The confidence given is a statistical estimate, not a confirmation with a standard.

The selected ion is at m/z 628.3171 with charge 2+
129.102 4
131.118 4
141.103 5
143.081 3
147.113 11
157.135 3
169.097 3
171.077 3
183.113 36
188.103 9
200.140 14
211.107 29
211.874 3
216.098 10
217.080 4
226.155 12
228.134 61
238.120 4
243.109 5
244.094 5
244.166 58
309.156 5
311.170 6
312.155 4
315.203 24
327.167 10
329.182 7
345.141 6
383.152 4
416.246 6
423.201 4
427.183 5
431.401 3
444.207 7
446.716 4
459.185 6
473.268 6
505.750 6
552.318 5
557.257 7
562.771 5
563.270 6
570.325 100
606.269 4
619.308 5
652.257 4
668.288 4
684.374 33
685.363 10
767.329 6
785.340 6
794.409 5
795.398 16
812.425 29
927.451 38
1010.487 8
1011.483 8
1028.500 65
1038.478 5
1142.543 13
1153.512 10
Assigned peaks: 129.102 y1-H2O; 141.103 int(AP-CO); 147.113 y1; 169.097 int(AP); 188.103 int(NT-CO); 200.140 a2; 211.107 b2-NH3; 216.098 int(NT); 217.080 int(TD); 226.155 y2-H2O; 228.134 b2; 243.109 int(QN); 244.094 int(DQ); 244.166 y2; 311.170 b3-H2O; 312.155 b3-NH3; 315.203 y3; 327.167 int(PGTA); 329.182 b3; 345.141 int(TDQ); 416.246 y4; 427.183 b4-NH3; 444.207 b4; 459.185 int(NTDQ); 473.268 y5; 505.750 y10-H2O²⁺; 552.318 y6-H2O; 562.771 y11-H2O²⁺; 563.270 y11-H2O²⁺ M+1; 570.325 y6; 619.308 prec-H2O²⁺; 684.374 y7; 794.409 y8-H2O; 795.398 y8-NH3; 812.425 y8; 927.451 y9; 1010.487 y10-H2O; 1011.483 y10-NH3; 1028.500 y10; 1142.543 y11
Ranked matches:
1) LNTDQNPGTAPK: 75%
Observed mass: 1254.620 Da

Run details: The study's record names Escherichia coli and Saccharomyces cerevisiae. The sample: material: recombinant Trx-Pol32 RBM (aa 248-264) fusion protein expressed in E. coli; treatment: in vitro kinase reaction with TAP-tagged Cdc7. Cleaved with trypsin. The instrument in this experiment was Orbitrap Exploris 480; ions were fragmented by HCD.